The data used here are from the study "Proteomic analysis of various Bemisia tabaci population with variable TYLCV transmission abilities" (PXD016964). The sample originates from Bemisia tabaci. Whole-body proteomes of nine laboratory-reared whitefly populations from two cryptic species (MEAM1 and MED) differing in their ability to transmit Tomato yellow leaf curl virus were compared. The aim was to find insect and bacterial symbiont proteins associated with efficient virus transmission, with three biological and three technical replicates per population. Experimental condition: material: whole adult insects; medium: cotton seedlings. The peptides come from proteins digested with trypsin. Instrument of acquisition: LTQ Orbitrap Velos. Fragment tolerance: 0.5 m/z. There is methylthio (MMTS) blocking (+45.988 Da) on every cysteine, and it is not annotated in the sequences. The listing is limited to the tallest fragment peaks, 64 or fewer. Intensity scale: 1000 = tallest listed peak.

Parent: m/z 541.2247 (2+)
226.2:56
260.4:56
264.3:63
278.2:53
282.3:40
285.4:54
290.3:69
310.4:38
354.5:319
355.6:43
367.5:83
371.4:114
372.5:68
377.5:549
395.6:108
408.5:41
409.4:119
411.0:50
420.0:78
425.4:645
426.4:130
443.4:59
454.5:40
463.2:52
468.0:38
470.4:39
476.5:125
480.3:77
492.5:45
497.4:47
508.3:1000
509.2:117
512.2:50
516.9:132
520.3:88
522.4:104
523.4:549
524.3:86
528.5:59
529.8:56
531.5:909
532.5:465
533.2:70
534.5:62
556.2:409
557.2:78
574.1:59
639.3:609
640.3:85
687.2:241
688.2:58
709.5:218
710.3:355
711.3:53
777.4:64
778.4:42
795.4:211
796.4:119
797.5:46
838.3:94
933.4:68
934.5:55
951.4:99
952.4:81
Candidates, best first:
- ENQAMMSDR (confidence 99%)
Modifications: none | Chemical formula: C40H68N14O17S2 | Theoretical neutral mass: 1080.4328 Da | Mass error: +1.9 ppm | Explained intensity: 32% | Cleavages seen: 6 of 8 | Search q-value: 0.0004 | Order not fixed by the main ion series: M6-S7, D8-R9
Peaks accounted for:
y4 508.3
y5 639.3
b5-18 556.2
y6 710.3
b6-18 687.2
y4+i 509.2
y7 838.3
y5+i 640.3
y8 952.4
y2 290.3
b5 574.1
b2-18 226.2
y6+i 711.3